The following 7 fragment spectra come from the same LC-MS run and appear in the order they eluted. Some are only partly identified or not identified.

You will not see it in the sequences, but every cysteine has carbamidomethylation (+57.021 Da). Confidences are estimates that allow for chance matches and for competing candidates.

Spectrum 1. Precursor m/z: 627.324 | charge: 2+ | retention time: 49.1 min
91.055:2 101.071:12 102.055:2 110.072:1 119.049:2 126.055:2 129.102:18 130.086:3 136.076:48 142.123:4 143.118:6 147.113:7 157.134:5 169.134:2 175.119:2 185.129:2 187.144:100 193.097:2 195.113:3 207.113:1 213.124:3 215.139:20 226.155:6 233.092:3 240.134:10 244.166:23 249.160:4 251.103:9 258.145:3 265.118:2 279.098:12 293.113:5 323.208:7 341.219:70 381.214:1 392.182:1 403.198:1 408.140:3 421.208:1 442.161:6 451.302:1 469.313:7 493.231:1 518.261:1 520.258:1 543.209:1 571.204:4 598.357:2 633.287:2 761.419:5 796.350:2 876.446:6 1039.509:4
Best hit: TLYDYEKPPK
Probability: 99%
Molecular formula: C59H88N12O18; Theoretical neutral mass: 1252.6340 Da; Share of listed intensity explained: 88%; Protein match: Probable quinol oxidase subunit 2 (qoxA, Q99V36); Protein positions: 104-113; Neutral mass: 1252.633 Da
Fragment assignments:
147.113	y1
244.166	y2
341.219	y3
469.313	y4
598.357	y5
761.419	y6
381.214	y6(2+)
876.446	y7
1039.509	y8
520.258	y8(2+)
215.139	b2
493.231	b4
129.102	y1-18
130.086	y1-17
226.155	y2-18
323.208	y3-18
451.302	y4-18
187.144	a2
195.113	internal PP
240.134	internal EK-18
251.103	internal YD-28
258.145	internal EK
265.118	internal YE-28
279.098	internal YD
293.113	internal YE
392.182	internal LYD
403.198	internal YEK-18
408.140	internal DYE
421.208	internal YEK
442.161	internal YDY
518.261	internal YEKP
571.204	internal YDYE
102.055	immonium E
136.076	immonium Y

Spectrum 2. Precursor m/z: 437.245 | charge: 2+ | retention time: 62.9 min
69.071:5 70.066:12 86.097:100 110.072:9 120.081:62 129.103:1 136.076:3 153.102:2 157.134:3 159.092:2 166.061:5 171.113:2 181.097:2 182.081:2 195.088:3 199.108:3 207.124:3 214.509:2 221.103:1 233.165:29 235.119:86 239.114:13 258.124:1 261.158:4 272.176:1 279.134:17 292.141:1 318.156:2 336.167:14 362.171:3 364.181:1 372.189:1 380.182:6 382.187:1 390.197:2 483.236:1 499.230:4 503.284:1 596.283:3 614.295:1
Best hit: IAWIEGGK
Probability: 90%
Molecular formula: C41H64N10O11; Theoretical neutral mass: 872.4756 Da; Share of listed intensity explained: 28%; Neutral mass: 872.475 Da
Fragment assignments:
261.158	y3
390.197	y4
503.284	y5
129.103	y1-18
372.189	y4-18
157.134	a2
86.097	immonium L/I
159.092	immonium W

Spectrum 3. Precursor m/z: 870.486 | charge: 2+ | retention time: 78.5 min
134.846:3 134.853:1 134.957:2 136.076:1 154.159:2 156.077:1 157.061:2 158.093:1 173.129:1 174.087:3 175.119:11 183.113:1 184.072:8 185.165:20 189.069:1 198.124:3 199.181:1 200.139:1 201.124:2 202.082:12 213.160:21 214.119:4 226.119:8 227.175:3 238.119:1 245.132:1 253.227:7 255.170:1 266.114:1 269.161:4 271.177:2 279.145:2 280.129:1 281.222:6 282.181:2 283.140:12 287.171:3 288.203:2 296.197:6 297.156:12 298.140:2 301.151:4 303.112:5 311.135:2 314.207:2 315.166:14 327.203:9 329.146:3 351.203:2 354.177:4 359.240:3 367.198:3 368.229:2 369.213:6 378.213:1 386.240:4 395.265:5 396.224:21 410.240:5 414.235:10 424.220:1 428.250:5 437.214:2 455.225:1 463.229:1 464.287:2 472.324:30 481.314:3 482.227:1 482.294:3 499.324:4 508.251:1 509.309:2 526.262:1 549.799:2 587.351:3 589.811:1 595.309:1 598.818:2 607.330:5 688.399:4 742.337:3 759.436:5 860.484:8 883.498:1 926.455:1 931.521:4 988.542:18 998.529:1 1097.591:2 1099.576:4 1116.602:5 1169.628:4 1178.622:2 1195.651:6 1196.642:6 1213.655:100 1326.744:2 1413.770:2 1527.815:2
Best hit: LVNSLPQGATATDLALR
Probability: 99%
Molecular formula: C75H130N22O25; Theoretical neutral mass: 1738.9577 Da; Share of listed intensity explained: 74%; Protein match: Aconitate hydratase A (acnA, P63433); Protein positions: 254-270; Neutral mass: 1738.957 Da
Fragment assignments:
175.119	y1
288.203	y2
359.240	y3
472.324	y4
587.351	y5
688.399	y6
759.436	y7
860.484	y8
931.521	y9
988.542	y10
1116.602	y11
1213.655	y12
607.330	y12(2+)
1326.744	y13
1413.770	y14
1527.815	y15
213.160	b2
327.203	b3
414.235	b4
158.093	y1-17
271.177	y2-17
1099.576	y11-17
549.799	y11-18(2+)
1195.651	y12-18
598.818	y12-17(2+)
396.224	b4-18
509.309	b5-18
185.165	a2
386.240	a4
173.129	internal SL-28
174.087	internal NS-28
183.113	internal SL-18
184.072	internal NS-18
198.124	internal PQ-28
201.124	internal SL
202.082	internal NS
214.119	internal VN
226.119	internal PQ
283.140	internal PQG
297.156	internal NSL-18
301.151	internal VNS
315.166	internal NSL
354.177	internal PQGA
455.225	internal PQGAT
526.262	internal PQGATA

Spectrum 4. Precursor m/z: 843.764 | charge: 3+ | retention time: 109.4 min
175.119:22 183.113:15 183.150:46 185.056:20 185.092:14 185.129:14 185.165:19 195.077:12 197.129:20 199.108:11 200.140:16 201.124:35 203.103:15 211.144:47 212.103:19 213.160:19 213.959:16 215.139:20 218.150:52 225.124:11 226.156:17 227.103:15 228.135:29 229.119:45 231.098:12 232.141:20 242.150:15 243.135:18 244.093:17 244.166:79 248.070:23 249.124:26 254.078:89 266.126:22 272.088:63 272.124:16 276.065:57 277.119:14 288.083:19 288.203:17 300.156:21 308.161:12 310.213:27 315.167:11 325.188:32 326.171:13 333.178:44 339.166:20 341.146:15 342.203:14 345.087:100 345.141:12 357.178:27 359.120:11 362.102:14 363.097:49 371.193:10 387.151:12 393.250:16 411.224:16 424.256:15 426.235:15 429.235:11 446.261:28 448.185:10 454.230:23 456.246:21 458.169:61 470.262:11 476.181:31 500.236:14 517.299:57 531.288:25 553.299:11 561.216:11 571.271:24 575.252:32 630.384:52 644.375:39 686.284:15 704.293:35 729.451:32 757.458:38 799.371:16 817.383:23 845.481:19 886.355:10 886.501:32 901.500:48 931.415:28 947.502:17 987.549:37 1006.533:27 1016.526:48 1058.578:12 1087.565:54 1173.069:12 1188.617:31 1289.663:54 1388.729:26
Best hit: DCSIVEINPLVTTADGDVLALDAK
Probability: 99%
Molecular formula: C108H181N27O40S; Theoretical neutral mass: 2528.2680 Da; Share of listed intensity explained: 52%; Protein match: Succinate--CoA ligase [ADP-forming] subunit beta (sucC, P66871); Protein positions: 192-215; Neutral mass: 2528.270 Da
Fragment assignments:
218.150	y2
333.178	y3
446.261	y4
517.299	y5
630.384	y6
729.451	y7
901.500	y9
1016.526	y10
1087.565	y11
1188.617	y12
1289.663	y13
1388.729	y14
276.065	b2
363.097	b3
476.181	b4
575.252	b5
704.293	b6
817.383	b7
931.415	b8
200.140	y2-18
201.124	y2-17
315.167	y3-18
429.235	y4-17
345.087	b3-18
458.169	b4-18
686.284	b6-18
799.371	b7-18
248.070	a2
448.185	a4
244.093	internal ADG
272.124	internal GDV
288.083	internal DGD
300.156	internal ALD
310.213	internal PLV
325.188	internal INP
339.166	internal EIN-18
342.203	internal IVE
345.141	internal TADG
357.178	internal EIN
359.120	internal ADGD
371.193	internal ALDA
387.151	internal DGDV
424.256	internal NPLV
454.230	internal EINP
456.246	internal VEIN

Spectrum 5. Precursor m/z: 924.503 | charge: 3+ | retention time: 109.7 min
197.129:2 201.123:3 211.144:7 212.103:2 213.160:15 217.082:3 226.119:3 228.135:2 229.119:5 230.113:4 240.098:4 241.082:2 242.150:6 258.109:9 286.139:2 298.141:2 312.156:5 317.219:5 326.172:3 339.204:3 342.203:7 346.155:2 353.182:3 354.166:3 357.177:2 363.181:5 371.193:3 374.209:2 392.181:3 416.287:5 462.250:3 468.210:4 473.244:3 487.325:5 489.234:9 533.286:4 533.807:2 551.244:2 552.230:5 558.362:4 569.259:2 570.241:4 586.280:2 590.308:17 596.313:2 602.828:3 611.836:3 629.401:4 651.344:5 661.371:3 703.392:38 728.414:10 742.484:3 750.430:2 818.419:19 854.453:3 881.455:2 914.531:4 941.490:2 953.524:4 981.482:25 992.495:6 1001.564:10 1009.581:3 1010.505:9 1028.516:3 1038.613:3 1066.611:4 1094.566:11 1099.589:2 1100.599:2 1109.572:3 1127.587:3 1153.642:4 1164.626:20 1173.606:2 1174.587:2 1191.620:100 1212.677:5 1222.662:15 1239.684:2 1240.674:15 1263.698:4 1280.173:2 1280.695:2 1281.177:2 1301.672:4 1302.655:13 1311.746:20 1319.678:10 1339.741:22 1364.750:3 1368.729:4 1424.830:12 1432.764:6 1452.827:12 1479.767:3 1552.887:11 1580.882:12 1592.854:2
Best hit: LVEMVRPQLSSVIQPLYDIGAVGMR
Probability: 99%
Molecular formula: C123H207N33O35S2; Theoretical neutral mass: 2770.4874 Da; Share of listed intensity explained: 72%; Protein match: Catabolite control protein A (ccpA, P67655); Protein positions: 276-300; Neutral mass: 2770.487 Da
Fragment assignments:
363.181	y3
462.250	y4
533.286	y5
590.308	y6
703.392	y7
818.419	y8
981.482	y9
1094.566	y10
1191.620	y11
596.313	y11(2+)
1319.678	y12
1432.764	y13
1100.599	y20(2+)
1280.173	y23(2+)
213.160	b2
342.203	b3
473.244	b4
728.414	b6
953.524	b8
1066.611	b9
533.807	b9(2+)
1153.642	b10
1240.674	b11
1339.741	b12
1452.827	b13
1580.882	b14
346.155	y3-17
1173.606	y11-18
1174.587	y11-17
1301.672	y12-18
1302.655	y12-17
1222.662	b11-18
611.836	b11-18(2+)
661.371	b12-18(2+)
1038.613	a9
1212.677	a11
1311.746	a12
1424.830	a13
1552.887	a14
201.123	internal LS
211.144	internal PL
226.119	internal PQ
228.135	internal GAV
229.119	internal VE
242.150	internal QL
286.139	internal DIG
339.204	internal PQL
357.177	internal DIGA
374.209	internal PLY
392.181	internal LYD
489.234	internal PLYD
Likely also present: QEIDTVYSGDIAAAVGLK (2+, m/z 925.48): b2 258.109, y3 317.219, b3 371.193, y4 416.287, y5 487.325, y6 558.362, y7 629.401, y8 742.484, y10 914.531, y11 1001.564, y12 1164.626, y13 1263.698, y14 1364.750, y15 1479.767, y16 1592.854

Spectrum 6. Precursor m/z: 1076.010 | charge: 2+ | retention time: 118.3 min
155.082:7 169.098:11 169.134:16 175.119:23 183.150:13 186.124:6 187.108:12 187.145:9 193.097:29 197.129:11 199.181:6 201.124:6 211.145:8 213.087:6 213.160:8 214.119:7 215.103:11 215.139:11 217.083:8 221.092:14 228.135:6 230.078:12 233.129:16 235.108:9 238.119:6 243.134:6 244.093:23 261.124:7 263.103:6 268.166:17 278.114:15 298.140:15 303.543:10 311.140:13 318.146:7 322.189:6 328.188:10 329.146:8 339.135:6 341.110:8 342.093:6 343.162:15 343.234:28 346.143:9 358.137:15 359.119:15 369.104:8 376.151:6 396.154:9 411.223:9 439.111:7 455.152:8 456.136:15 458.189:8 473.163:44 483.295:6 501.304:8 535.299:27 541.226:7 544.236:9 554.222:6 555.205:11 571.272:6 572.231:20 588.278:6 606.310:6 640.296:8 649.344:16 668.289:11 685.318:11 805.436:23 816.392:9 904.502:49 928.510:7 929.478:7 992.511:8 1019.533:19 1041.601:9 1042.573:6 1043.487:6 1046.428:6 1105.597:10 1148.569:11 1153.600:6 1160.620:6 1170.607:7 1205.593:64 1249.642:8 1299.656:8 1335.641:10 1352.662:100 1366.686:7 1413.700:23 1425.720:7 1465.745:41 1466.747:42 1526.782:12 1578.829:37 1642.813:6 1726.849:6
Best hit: DFEADSLMHMAALLSATAEK
Probability: 60%
Neutral mass: 2150.005 Da
Fragment assignments:
606.310	y6
1105.597	y11
263.103	b2
1046.428	b9
235.108	a2

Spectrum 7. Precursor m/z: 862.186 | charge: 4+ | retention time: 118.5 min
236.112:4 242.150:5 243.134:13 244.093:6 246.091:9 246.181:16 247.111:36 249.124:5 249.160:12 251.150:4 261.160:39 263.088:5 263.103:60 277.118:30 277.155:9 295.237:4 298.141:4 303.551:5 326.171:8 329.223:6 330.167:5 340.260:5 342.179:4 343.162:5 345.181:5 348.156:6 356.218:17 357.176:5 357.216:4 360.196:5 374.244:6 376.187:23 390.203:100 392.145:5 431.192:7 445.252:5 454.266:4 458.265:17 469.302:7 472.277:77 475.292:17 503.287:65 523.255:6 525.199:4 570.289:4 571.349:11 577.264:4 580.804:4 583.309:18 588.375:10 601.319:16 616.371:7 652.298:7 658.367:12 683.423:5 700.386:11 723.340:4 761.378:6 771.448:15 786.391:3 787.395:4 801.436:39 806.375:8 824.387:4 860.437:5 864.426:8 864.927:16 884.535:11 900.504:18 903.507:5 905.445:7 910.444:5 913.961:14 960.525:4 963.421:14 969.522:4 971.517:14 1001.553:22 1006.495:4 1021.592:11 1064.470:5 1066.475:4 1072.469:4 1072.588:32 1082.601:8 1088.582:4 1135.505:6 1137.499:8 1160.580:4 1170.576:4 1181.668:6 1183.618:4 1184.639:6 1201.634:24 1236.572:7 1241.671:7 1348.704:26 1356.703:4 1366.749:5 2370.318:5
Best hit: IYADNFVQDLNNLVVGANEDGYHLINVNVGR
Probability: 90%
Molecular formula: C152H233N43O49; Theoretical neutral mass: 3444.7062 Da; Share of listed intensity explained: 12%; Protein match: Proline--tRNA ligase (proS, Q99UK9); Protein positions: 343-373; Neutral mass: 3444.715 Da
Fragment assignments:
445.252	y4
658.367	y6
771.448	y7
884.535	y8
1021.592	y9
1241.671	y11
1356.703	y12
864.426	y16(2+)
913.961	y17(2+)
277.155	b2
577.264	b5
1066.475	b9
905.445	y17-17(2+)
806.375	b7-17
249.160	a2
864.927	y16(2+) iso1
Likely also present: DFIFEATVTVEPEVK (2+, m/z 862.45): y2 246.181, b2 263.103, b3 376.187, y4 472.277, b4 523.255, y5 601.319, b5 652.298, y6 700.386, b6 723.340, y7 801.436, b7 824.387, y8 900.504, y9 1001.553, y10 1072.588, y11 1201.634, y12 1348.704

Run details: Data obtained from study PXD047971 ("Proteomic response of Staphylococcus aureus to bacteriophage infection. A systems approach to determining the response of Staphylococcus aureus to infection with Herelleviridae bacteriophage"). The biological material was derived from Staphylococcus aureus. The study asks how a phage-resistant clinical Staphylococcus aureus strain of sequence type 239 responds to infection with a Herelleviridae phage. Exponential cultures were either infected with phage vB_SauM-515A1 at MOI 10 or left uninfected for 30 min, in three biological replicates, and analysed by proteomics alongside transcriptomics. Cells were lysed with lysostaphin and deoxycholate, reduced with TCEP, alkylated with chloroacetamide, precipitated with chloroform-methanol, digested with trypsin and desalted on C18. Analysis was by nanoLC reversed-phase C18 on a Q Exactive HF-X with nano-ESI. Sample details: strain: SA191REV (sequence type 239); material: cells; medium: LB. Cleaved with trypsin.